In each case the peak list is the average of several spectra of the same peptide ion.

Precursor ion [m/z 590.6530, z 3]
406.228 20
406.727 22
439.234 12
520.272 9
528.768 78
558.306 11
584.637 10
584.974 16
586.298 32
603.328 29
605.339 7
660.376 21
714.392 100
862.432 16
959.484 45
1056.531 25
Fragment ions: 660.376 y5, 862.432 y7, 959.484 y8, 1056.531 y9, 528.768 y9++, 439.234 b4, 586.298 b5, 714.392 b6, 406.228 b7++, 558.306 a5, 584.637 precursor-H2O+++, 584.974 precursor-NH3+++
Rank 1: RNPAFKPPSDYRPPK (0.90)
Modifications: none
Backbone bonds with an ion: 6 of 14
Order not fixed by the main ion series: R1-A4, S9-D10, Y11-K15

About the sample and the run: The specimen is from Zea mays. Acquired with CID fragmentation.